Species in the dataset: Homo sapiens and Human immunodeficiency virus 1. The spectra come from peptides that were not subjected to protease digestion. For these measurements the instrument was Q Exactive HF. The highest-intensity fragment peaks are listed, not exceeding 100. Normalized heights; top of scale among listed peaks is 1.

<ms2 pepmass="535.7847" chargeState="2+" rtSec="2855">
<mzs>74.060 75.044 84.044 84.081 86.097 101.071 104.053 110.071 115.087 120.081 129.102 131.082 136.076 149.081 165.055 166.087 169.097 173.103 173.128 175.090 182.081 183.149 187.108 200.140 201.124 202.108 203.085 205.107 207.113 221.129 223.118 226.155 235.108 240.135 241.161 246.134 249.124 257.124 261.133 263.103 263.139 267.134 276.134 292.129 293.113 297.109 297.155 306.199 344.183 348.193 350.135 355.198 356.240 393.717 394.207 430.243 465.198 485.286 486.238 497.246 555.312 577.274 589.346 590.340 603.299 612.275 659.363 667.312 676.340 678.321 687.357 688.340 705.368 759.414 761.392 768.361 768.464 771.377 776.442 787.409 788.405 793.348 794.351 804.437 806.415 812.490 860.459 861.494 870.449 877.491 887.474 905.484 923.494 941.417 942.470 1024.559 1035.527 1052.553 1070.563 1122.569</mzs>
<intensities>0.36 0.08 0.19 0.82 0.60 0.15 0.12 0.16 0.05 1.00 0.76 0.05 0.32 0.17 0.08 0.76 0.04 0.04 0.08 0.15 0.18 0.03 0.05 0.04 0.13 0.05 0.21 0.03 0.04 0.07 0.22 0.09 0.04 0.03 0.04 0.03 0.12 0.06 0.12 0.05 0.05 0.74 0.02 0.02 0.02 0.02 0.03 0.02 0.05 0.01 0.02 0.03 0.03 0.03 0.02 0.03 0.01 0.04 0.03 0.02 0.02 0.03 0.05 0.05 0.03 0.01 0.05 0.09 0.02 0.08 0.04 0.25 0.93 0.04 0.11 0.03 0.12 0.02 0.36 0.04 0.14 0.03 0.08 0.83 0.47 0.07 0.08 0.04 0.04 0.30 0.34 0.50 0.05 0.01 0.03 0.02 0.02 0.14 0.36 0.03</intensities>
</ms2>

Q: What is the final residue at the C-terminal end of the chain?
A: The residue is phenylalanine (F).

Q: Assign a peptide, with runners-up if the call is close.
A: KARSFDVTF
Chance of being right: 0.99

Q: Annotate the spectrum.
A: {"74.060": "imm. T", "84.081": "imm. K-NH3", "120.081": "imm. F", "166.087": "y1", "200.140": "b2", "249.124": "y2-H2O", "267.134": "y2", "344.183": "b6-H2O++", "348.193": "y3-H2O", "350.135": "int SFD", "356.240": "b3", "393.717": "b7-H2O++", "394.207": "b7-NH3++", "590.340": "b5", "687.357": "b6-H2O", "688.340": "b6-NH3", "705.368": "b6", "776.442": "a7", "787.409": "b7-NH3", "804.437": "b7", "877.491": "a8", "887.474": "b8-H2O", "905.484": "b8", "942.470": "y8", "1070.563": "precursor"}
Likely also present: GAFDGRPADY/2 at m/z 534.74, with y1 182.081, b3 276.134, y2 297.109, y4 465.198, y6 678.321, y7 793.348